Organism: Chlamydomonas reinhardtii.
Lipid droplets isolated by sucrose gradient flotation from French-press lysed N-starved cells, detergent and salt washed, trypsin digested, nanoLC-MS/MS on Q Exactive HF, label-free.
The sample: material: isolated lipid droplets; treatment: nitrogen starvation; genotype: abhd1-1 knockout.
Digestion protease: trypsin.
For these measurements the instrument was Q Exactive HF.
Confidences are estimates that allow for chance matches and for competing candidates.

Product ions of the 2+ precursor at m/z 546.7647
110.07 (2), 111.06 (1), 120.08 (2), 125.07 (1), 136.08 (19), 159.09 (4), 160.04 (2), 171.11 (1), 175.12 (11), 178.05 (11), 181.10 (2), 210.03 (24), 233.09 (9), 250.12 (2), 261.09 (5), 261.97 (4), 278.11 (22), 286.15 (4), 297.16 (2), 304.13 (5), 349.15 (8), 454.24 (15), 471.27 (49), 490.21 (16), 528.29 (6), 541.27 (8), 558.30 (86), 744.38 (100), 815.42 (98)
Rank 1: YNAWSPAQR (almost certain)
Elemental formula: C49H69N15O14 | Monoisotopic mass: 1091.5148 Da | Explained intensity: 84% | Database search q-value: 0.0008 | Taxon: Chlamydomonas reinhardtii | Measured neutral mass: 1091.515 Da
Annotated peaks: Y immonium (136.08); W immonium (159.09); y1 (175.12); a2 (250.12); b2-NH3 (261.09); b2 (278.11); y2-NH3 (286.15); internal PAQ (297.16); b3 (349.15); y4-NH3 (454.24); y4 (471.27); y5-NH3 (541.27); y5 (558.30); y6 (744.38); y7 (815.42)